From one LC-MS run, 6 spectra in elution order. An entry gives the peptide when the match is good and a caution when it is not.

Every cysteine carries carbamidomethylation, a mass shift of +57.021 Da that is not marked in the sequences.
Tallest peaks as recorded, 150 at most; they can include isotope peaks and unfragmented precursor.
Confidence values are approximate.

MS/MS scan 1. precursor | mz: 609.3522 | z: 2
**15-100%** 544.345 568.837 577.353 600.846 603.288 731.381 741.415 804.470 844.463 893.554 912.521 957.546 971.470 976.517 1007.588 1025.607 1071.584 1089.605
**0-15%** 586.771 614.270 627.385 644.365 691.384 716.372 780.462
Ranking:
  KLGDIM(ox)GLLNK (99%)
Calculated mass: 1216.6849 Da
Precursor mass error: +4.0 ppm
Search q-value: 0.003
Annotation:
- 544.35: y5
- 577.35: precursor-CH4SO²⁺
- 600.85: precursor-NH3²⁺
- 627.39: y6-CH4SO
- 691.38: y6
- 731.38: b7
- 780.46: b8-CH4SO
- 804.47: y7
- 844.46: b8
- 893.55: b9-CH4SO
- 912.52: y9-CH4SO
- 957.55: b9
- 976.52: y9
- 1007.59: b10-CH4SO
- 1025.61: y10-CH4SO
- 1071.58: b10
- 1089.61: y10

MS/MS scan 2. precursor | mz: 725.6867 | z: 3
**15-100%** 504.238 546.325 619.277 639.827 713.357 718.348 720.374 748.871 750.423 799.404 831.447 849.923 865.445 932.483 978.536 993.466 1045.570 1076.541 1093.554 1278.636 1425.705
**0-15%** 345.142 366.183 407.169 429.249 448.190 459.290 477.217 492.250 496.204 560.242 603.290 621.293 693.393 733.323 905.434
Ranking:
  FSNQTTAFGQDLN(deam)GFSSKPK (99%)
Calculated mass: 2174.0280 Da
Precursor mass error: +4.7 ppm
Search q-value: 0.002
Annotation:
- 459.29: y4
- 477.22: b4
- 546.33: y5
- 560.24: b5-H2O
- 639.83: y12²⁺
- 693.39: y6
- 713.36: y13²⁺
- 733.32: b7-NH3
- 748.87: y14²⁺
- 750.42: y7
- 799.40: y15²⁺
- 849.92: y16²⁺
- 865.45: y8
- 905.43: y17-NH3²⁺
- 978.54: y9
- 1076.54: y10-NH3
- 1093.55: y10
- 1278.64: y12
- 1425.71: y13

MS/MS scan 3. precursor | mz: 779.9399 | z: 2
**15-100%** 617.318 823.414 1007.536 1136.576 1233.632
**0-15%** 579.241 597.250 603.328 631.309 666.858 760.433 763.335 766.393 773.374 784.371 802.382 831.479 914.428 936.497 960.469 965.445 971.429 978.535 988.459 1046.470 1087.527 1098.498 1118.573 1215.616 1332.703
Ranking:
  ILVPEALGYGNWVK (99%)
Calculated mass: 1557.8555 Da
Precursor mass error: +6.2 ppm
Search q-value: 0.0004
From protein: Chlorophyll a-b binding protein 6, chloroplastic (LHCA1, Q01667)
Annotation:
- 603.33: y5
- 617.32: y11²⁺
- 631.31: int. PEALGY
- 666.86: y12²⁺
- 766.39: y6
- 823.41: y7
- 936.50: y8
- 1007.54: y9
- 1118.57: y10-H2O
- 1136.58: y10
- 1215.62: y11-H2O
- 1233.63: y11
- 1332.70: y12

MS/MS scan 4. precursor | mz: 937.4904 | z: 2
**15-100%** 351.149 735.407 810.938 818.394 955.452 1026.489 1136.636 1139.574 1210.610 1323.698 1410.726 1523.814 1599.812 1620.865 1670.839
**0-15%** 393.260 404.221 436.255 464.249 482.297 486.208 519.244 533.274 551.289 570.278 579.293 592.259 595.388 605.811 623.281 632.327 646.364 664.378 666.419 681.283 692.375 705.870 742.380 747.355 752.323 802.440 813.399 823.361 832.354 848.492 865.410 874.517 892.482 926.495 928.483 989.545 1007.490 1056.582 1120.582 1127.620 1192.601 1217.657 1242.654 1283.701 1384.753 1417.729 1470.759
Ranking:
  (fo)-GPAPLSLALAHADIDEAGK (75%)
  something unlisted (25%)
Annotation:
- 404.22: y4
- 436.26: a5
- 464.25: b5
- 482.30: int. PLSLA
- 519.24: y5
- 533.27: b6-H2O
- 551.29: b6
- 595.39: int. PLSLAL
- 605.81: y12²⁺
- 632.33: y6
- 646.36: b7-H2O
- 664.38: b7
- 705.87: y14²⁺
- 735.41: b8
- 747.36: y7
- 810.94: y16²⁺
- 818.39: y8
- 848.49: b9
- 928.48: precursor-H2O²⁺
- 955.45: y9
- 1026.49: y10
- 1056.58: b11
- 1127.62: b12
- 1139.57: y11
- 1192.60: y12-H2O
- 1210.61: y12
- 1242.65: b13
- 1323.70: y13
- 1410.73: y14
- 1470.76: b15
- 1523.81: y15
- 1599.81: b16
- 1620.87: y16
- 1670.84: b17

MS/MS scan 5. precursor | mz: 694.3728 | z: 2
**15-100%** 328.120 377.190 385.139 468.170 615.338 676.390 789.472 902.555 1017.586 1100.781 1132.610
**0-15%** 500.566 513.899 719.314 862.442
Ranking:
  TGPDDLIS(fo)TLLSK (35%)
  TGPDDLISTLLS(fo)K (35%)
  TGPDDLIST(fo)LLSK (15%)
The doubt is over which residue is modified.
Annotation under the best match:
- 385.14: int. GPDD
- 468.17: b5-H2O
- 615.34: y11²⁺
- 676.39: y6
- 789.47: y7
- 902.56: y8
- 1017.59: y9
- 1132.61: y10

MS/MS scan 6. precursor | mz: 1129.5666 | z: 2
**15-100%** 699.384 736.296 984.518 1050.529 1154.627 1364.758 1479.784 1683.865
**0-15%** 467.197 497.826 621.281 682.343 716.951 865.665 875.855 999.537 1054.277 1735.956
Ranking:
  SAPGDFGFDPLGLGEVPANLER (90%)
Calculated mass: 2257.1015 Da
Precursor mass error: +7.6 ppm
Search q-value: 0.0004
From protein: Chlorophyll a-b binding protein 6, chloroplastic (LHCA1, Q01667)
Annotation:
- 467.20: int. DFGF
- 699.38: y6
- 984.52: y9
- 1050.53: y20²⁺
- 1154.63: y11
- 1364.76: y13
- 1479.78: y14
- 1683.87: y16

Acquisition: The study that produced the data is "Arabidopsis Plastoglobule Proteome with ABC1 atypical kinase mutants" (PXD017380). The sample was obtained from Arabidopsis thaliana. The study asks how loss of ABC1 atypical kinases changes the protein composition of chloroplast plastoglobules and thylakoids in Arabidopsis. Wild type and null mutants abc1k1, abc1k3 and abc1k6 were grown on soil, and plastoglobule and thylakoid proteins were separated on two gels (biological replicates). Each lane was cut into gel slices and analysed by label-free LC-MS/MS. Digested with trypsin. Which instrument? Q Exactive.